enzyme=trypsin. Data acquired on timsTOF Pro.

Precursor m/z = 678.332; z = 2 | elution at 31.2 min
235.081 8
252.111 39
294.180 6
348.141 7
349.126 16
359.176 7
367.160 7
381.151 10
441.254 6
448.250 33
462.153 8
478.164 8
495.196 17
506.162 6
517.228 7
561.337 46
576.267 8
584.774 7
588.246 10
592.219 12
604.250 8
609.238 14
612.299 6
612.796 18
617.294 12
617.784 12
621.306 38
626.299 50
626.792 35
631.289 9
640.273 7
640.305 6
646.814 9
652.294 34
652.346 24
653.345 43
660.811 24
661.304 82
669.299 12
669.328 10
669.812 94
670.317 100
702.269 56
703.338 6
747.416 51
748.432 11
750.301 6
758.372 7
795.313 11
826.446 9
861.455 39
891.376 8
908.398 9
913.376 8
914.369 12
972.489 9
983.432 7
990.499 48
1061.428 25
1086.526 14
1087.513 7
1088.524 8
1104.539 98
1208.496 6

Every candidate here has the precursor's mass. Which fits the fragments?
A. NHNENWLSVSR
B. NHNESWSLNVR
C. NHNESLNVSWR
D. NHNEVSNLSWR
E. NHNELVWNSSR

A

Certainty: firm
Peaks accounted for:
| m/z | ion |
|---|---|
| 448.25 | y4 |
| 561.34 | y5 |
| 747.42 | y6 |
| 861.46 | y7 |
| 990.50 | y8 |
| 1104.54 | y9 |
| 621.31 | y10++ |
| 252.11 | b2 |
| 495.20 | b4 |
| 609.24 | b5 |
| 795.31 | b6 |
| 908.40 | b7 |
| 972.49 | y8-H2O |
| 1086.53 | y9-H2O |
| 1087.51 | y9-NH3 |
| 612.30 | y10-H2O++ |
| 612.80 | y10-NH3++ |
| 235.08 | b2-NH3 |
| 348.14 | b3-H2O |
| 349.13 | b3-NH3 |
| 478.16 | b4-NH3 |
| 592.22 | b5-NH3 |
| 891.38 | b7-NH3 |
| 669.33 | precursor-H2O++ |
| 669.81 | precursor-NH3++ |
| 381.15 | HNE internal |
| 670.32 | precursor-NH3++ iso1 |
| 1088.52 | y9-NH3 iso1 |